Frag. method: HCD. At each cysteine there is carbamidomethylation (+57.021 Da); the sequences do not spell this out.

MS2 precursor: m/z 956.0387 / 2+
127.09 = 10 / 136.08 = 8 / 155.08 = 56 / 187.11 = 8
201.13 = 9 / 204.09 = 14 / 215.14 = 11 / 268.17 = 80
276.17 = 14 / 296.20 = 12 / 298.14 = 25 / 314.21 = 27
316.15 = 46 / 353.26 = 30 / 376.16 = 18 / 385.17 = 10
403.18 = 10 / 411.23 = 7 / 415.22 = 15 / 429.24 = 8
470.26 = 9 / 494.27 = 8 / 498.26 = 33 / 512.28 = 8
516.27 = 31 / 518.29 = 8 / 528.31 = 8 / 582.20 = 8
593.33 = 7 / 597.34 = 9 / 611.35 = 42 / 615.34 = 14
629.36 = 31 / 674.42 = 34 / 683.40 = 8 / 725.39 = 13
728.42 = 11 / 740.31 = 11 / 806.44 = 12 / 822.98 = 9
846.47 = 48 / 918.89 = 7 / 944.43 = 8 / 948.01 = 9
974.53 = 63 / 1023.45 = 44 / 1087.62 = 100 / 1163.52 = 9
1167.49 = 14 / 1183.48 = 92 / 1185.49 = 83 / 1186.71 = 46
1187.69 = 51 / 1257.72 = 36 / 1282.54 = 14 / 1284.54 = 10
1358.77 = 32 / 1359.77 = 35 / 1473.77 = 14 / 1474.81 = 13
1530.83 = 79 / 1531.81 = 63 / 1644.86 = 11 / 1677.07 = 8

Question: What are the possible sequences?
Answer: GPLLGDTAVIQGDTALITR
Confidence in the match: confident

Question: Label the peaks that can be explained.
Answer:
* 127.09 = a2
* 155.08 = b2
* 268.17 = b3
* 276.17 = y2
* 629.36 = y12^2
* 674.42 = y6
* 725.39 = b8
* 806.44 = b9-H2O
* 846.47 = y8
* 974.53 = y9
* 1087.62 = y10
* 1257.72 = y12
* 1358.77 = y13
* 1359.77 = y13 isotope
* 1473.77 = y14
* 1530.83 = y15

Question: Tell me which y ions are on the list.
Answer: y2, y6, y8, y9, y10, y12, y13, y14 and y15.

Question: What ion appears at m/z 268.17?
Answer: m/z 268.17 is identified as b3, representing the first 3 residues (GPL), charge 1+.

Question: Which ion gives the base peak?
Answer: You are looking at y10 at m/z 1087.62, which corresponds to the last 10 residues (IQGDTALITR), charge 1+.

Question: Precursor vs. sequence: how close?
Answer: Error in ppm: +8.1 (calculated m/z 956.0309).